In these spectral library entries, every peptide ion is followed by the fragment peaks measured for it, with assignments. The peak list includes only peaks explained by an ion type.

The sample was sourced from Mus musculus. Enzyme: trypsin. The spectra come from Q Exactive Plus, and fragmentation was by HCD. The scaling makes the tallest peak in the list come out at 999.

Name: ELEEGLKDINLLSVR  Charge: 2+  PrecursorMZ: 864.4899
175.120 393 y1
215.139 459 a2
225.124 207 b2-H2O
243.134 277 b2
259.094 177 int EE
316.115 169 int EEG
354.166 195 b3-H2O
361.220 278 y3
372.177 167 b3
474.304 206 y4
540.233 152 b5-H2O
558.245 166 b5
614.376 293 y11++
678.899 251 y12++
701.432 266 y6
743.418 314 y13++
814.514 384 y7
855.475 999 precursor-H2O++
914.450 158 b8
929.542 729 y8
1057.636 742 y9
1170.731 139 y10
1227.752 412 y11
1356.792 162 y12
Certainty: 0.90

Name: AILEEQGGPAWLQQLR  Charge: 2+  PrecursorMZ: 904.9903
157.134 255 a2
159.091 119 Imm-W
175.119 296 y1
185.129 453 b2
215.139 124 int LE-CO
243.134 370 int LE
259.093 82 int EE
288.204 164 y2
298.213 251 b3
372.178 173 int LEE
416.263 178 y3
427.256 135 b4
544.321 389 y4
556.301 107 b5
657.407 439 y5
843.486 260 y6
1011.576 487 y8
1068.599 396 y9
1125.619 999 y10
1236.650 109 y11-NH3
1253.677 434 y11
1382.719 374 y12
1494.727 82 y13-NH3
1511.774 190 y13
Certainty: 0.99